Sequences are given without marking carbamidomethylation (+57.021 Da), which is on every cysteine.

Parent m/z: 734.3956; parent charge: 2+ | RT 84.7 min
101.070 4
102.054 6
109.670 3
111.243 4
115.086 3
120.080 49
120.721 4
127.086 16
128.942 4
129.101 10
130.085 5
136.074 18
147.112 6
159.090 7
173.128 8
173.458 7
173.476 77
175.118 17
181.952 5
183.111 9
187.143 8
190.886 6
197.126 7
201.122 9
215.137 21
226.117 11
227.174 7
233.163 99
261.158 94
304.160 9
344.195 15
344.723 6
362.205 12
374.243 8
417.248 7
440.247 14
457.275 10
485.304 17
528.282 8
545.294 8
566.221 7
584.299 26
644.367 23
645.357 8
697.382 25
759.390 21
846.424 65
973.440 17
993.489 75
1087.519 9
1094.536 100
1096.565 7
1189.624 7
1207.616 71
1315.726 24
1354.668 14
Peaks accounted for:
ion	m/z
y1 +R	175.12
y2 +E	304.16
y3 +L	417.25
y4 +Q	545.29
y5 +V	644.37
y6 +D	759.39
y7 +S	846.42
y8 +F	993.49
y9 +T	1094.54
y10 +L	1207.62
y11 +F	1354.67
b2 +IF	261.16
b3 +L	374.24
y4-17	528.28
y10-18	1189.62
b4-18	457.28
a2	233.16
internal LT-28	187.14
internal LT-18	197.13
internal LT	215.14
internal FLT-18	344.20
internal FLT	362.21
Imm-Q	101.07
Imm-E	102.05
Imm-F	120.08
Interpretation: IFLTFSDVQLER
Chance of being right: 99%
Modified residues: none; Chemical formula: C68H106N16O20; Monoisotopic mass: 1466.7769 Da; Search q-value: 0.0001

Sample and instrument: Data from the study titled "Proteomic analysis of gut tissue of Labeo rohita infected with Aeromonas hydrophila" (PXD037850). Taxon: Labeo rohita. The proteins were cleaved with trypsin. MS instrument: Orbitrap Fusion | fragmentation: HCD.